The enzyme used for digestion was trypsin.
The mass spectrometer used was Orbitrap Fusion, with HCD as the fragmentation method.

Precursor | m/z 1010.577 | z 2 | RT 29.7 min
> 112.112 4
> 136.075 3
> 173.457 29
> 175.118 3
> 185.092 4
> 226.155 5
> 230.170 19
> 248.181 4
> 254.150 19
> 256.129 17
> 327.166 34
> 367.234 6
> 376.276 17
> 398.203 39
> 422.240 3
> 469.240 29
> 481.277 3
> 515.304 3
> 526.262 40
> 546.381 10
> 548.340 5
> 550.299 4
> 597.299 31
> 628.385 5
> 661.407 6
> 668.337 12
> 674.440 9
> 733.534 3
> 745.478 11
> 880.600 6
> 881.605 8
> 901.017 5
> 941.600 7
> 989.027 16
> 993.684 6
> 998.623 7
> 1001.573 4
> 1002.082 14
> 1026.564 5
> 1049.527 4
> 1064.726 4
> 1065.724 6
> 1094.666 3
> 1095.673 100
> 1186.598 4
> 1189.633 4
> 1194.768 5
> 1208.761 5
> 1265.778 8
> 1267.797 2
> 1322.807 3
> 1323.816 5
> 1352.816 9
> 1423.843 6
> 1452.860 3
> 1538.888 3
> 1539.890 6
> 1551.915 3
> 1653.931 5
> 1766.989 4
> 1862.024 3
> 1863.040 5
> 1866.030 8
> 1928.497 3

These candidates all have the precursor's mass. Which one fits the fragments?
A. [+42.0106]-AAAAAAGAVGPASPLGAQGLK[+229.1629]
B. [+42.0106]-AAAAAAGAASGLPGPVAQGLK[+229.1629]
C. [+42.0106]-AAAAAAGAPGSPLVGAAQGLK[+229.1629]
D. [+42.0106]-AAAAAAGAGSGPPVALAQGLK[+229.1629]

Choice B ([+42.0106]-AAAAAAGAASGLPGPVAQGLK[+229.1629]). Matching b and y ions: 13 for A, 20 for B, 13 for C and 13 for D.

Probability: 99%
Ions assigned: b2 (185.092), tag ion (230.170), int(GPV) (254.150), b3 (256.129), b4 (327.166), y1 (376.276), b5 (398.203), int(PGPVA) (422.240), b6 (469.240), b7 (526.262), y3 (546.381), int(PGPVAQ) (550.299), b8 (597.299), b9 (668.337), y4 (674.440), y5 (745.478), y7 (941.600), y8 (998.623), precursor-H2O++ (1001.573), y9 (1095.673), y10 (1208.761), y11 (1265.778), y12 (1352.816), y13 (1423.843), y15 (1551.915)